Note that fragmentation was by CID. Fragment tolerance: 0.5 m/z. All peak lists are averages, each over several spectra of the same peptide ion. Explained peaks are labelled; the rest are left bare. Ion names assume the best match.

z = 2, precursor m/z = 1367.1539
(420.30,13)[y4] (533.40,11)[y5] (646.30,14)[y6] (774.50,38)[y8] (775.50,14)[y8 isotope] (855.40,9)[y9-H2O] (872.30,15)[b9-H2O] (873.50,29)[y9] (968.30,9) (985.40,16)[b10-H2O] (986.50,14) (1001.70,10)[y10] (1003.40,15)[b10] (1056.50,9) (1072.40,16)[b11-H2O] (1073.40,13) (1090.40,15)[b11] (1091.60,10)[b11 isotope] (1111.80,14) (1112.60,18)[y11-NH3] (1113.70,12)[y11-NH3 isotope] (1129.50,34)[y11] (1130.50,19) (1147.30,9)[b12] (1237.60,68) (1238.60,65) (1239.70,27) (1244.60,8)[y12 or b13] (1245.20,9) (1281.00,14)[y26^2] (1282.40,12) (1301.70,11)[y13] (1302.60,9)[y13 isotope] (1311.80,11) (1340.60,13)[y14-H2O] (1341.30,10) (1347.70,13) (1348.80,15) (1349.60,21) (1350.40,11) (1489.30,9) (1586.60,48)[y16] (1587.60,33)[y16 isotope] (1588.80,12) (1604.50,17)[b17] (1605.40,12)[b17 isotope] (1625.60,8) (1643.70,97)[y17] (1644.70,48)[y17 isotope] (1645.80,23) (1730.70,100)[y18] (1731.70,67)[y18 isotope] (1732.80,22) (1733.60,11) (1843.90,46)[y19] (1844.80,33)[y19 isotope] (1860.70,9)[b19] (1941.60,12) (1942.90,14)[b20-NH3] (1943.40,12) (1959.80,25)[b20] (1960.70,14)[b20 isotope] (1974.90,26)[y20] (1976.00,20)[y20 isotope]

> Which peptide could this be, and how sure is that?
ATGMNVNAMLSGPMGGDQQVGALISEGK (prob. 99%)

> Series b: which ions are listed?
b10, b11, b12, b17, b19 and b20.

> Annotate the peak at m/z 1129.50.
It is y11 at m/z 1129.50: the last 11 residues (QQVGALISEGK), charge 1+.

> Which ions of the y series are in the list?
y4, y5, y6, y8, y9, y10, y11, y13, y16, y17, y18, y19, y20 and y26.